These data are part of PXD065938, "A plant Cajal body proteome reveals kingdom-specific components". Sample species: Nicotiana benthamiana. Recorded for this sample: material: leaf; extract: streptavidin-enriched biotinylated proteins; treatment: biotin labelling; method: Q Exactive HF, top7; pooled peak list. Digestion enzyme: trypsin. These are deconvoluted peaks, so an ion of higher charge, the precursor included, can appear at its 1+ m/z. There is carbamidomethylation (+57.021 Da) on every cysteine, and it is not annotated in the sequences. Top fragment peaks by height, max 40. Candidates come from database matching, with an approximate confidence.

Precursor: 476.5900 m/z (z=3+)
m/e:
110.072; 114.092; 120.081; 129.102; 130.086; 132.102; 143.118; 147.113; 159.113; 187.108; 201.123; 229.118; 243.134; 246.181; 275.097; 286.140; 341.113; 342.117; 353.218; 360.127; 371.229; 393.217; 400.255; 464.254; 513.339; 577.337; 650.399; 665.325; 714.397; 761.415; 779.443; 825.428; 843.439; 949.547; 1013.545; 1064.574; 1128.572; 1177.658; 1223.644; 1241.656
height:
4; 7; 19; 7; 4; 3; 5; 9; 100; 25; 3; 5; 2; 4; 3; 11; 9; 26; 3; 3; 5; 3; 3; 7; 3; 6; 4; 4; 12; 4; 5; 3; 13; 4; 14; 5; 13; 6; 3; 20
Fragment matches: a2+ = 159.113, b2+ = 187.108, y11+ = 1241.656, y9+ = 1013.545, y7+ = 843.439, y10+ = 1128.572, y6+ = 714.397, internal LDG = 286.140, y1+ = 147.113, y4+ = 464.254, y1-H2O+ = 129.102, y5+ = 577.337, y11-CH4SO+ = 1177.658, y7-CH4SO+ = 779.443, internal LD = 229.118, y10-CH4SO+ = 1064.574, y6-CH4SO+ = 650.399, y1-NH3+ = 130.086, y9-CH4SO+ = 949.547, immonium H = 110.072, y2+ = 246.181, y4-CH4SO+ = 400.255, internal LD-CO = 201.123, y3+ = 393.217, y11-H2O+ = 1223.644, y5-CH4SO+ = 513.339, y7-H2O+ = 825.428, internal IE = 243.134
Peptide candidates: {"SVLDGIEHIAM[+15.9949]VK": "confident, 99%"}
Modified residues: oxidation on M11
Intensity explained: 77%
Bonds covered: 10 of 12
Precursor neutral mass: 1426.748 Da
Residues the ladder does not order: S1-V2, G5-I6